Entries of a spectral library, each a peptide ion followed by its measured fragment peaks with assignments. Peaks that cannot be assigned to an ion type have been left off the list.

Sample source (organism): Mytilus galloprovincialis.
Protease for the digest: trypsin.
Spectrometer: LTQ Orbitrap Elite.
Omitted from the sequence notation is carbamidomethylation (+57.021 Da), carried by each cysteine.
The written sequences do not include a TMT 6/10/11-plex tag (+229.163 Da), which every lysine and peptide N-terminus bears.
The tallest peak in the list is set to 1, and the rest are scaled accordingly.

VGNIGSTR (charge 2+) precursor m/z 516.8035
m/z 112.087 intensidad 0.06 (immonium R-NH3)
m/z 158.093 intensidad 0.11 (y(1)-NH3)
m/z 175.119 intensidad 0.40 (y(1))
m/z 230.170 intensidad 1.00 (tag ion)
m/z 259.140 intensidad 0.09 (y(2)-NH3)
m/z 301.244 intensidad 0.12 (a(1))
m/z 329.239 intensidad 0.13 (b(1))
m/z 346.173 intensidad 0.03 (y(3)-NH3)
m/z 386.260 intensidad 0.08 (b(2))
m/z 403.192 intensidad 0.06 (y(4)-NH3)
m/z 420.220 intensidad 0.05 (y(4))
m/z 472.309 intensidad 0.07 (a(3))
m/z 500.304 intensidad 0.47 (b(3))
m/z 585.391 intensidad 0.10 (a(4))
m/z 613.386 intensidad 0.07 (b(4))
m/z 670.409 intensidad 0.24 (b(5))
m/z 704.368 intensidad 0.36 (y(7))
m/z 729.445 intensidad 0.06 (a(6))
m/z 739.426 intensidad 0.05 (b(6)-H2O)
m/z 757.445 intensidad 0.10 (b(6))
m/z 1032.598 intensidad 0.28 (p)
Assignment confidence: 99%

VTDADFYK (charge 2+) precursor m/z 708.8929
m/z 120.081 intensidad 0.06 (immonium F)
m/z 136.076 intensidad 0.08 (immonium Y)
m/z 230.170 intensidad 1.00 (tag ion)
m/z 301.244 intensidad 0.14 (a(1))
m/z 329.239 intensidad 0.12 (b(1))
m/z 376.276 intensidad 0.23 (y(1))
m/z 430.288 intensidad 0.05 (b(2))
m/z 539.340 intensidad 0.17 (y(2))
m/z 545.312 intensidad 0.22 (b(3))
m/z 686.410 intensidad 0.15 (y(3))
m/z 700.384 intensidad 0.04 (p-NH3 2+)
m/z 731.379 intensidad 0.38 (b(5))
m/z 801.433 intensidad 0.04 (y(4))
m/z 850.451 intensidad 0.08 (a(6))
m/z 872.471 intensidad 0.13 (y(5))
m/z 878.448 intensidad 0.05 (b(6))
m/z 987.499 intensidad 0.07 (y(6))
m/z 1041.500 intensidad 0.11 (b(7))
m/z 1088.545 intensidad 0.10 (y(7))
Assignment confidence: 99%

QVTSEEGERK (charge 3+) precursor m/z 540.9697
m/z 101.071 intensidad 0.09 (immonium Q)
m/z 102.055 intensidad 0.19 (immonium E)
m/z 230.170 intensidad 1.00 (tag ion)
m/z 330.233 intensidad 0.12 (a(1))
m/z 331.218 intensidad 0.09 (y(3) 2+)
m/z 358.230 intensidad 0.30 (b(1))
m/z 376.276 intensidad 0.27 (y(1))
m/z 457.297 intensidad 0.34 (b(2))
m/z 515.348 intensidad 0.15 (y(2)-NH3)
m/z 534.962 intensidad 0.07 (p-H2O 3+)
m/z 558.343 intensidad 0.18 (b(3))
m/z 645.381 intensidad 0.18 (b(4))
m/z 701.413 intensidad 0.13 (y(4)-NH3)
m/z 774.415 intensidad 0.20 (b(5))
m/z 847.488 intensidad 0.08 (y(5))
m/z 903.467 intensidad 0.09 (b(6))
m/z 1063.556 intensidad 0.20 (y(7))
m/z 1164.598 intensidad 0.24 (y(8))
m/z 1263.669 intensidad 0.30 (y(9))
Assignment confidence: 99%